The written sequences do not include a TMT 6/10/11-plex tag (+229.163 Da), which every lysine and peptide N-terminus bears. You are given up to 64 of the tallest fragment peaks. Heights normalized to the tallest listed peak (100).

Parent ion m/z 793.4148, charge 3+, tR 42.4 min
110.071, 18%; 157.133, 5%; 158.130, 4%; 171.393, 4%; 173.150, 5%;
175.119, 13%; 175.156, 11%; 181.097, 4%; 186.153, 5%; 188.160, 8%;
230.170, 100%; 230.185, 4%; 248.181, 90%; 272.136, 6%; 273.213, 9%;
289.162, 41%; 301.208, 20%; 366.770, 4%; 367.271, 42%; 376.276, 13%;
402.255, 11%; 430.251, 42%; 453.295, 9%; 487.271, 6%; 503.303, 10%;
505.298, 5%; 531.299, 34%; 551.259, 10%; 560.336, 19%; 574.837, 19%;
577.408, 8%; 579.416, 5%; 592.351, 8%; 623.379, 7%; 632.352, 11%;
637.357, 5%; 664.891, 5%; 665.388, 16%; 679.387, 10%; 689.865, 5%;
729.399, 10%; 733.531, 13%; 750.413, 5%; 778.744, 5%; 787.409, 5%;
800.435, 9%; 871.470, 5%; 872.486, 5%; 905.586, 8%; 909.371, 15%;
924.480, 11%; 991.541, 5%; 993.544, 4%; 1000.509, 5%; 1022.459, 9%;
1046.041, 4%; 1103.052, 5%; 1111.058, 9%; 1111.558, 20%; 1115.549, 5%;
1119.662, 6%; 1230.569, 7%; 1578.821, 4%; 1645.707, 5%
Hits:
1. AETPTAAEDDNEGDKK | 99%
Modifications: only the fixed ones; Calculated mass: 2377.2217 Da; Precursor error: +0.3 ppm; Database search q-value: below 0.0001; Source protein: Eukaryotic translation initiation factor 5B (EIF5B, O60841); Location: 299-314; Taxon: Homo sapiens; Order not fixed by the main ion series: P4-T5, N11-E12, G13-D14
Fragment ions:
  376.28 y1
  733.53 y2
  367.27 y2(2+)
  905.59 y4
  453.30 y4(2+)
  574.84 y6(2+)
  632.35 y7(2+)
  689.87 y8(2+)
  924.48 y13(2+)
  301.21 b1
  430.25 b2
  531.30 b3
  729.40 b5
  800.44 b6
  871.47 b7
  1000.51 b8
  1115.55 b9
  1230.57 b10
  1645.71 b14
  273.21 a1
  402.26 a2
  503.30 a3
  787.41 parent-H2O(3+)
  230.17 cleaved tag

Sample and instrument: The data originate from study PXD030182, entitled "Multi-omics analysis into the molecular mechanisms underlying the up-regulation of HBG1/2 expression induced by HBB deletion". This one is from Homo sapiens. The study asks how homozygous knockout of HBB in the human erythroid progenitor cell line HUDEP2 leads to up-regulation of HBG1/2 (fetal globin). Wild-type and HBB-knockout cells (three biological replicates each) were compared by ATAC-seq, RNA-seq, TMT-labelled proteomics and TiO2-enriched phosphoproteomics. The sample: strain: HUDEP2; material: cells; mixed conditions: wild type and HBB knockout. Digestion protease: trypsin. Instrument and fragmentation method: LTQ Orbitrap, HCD.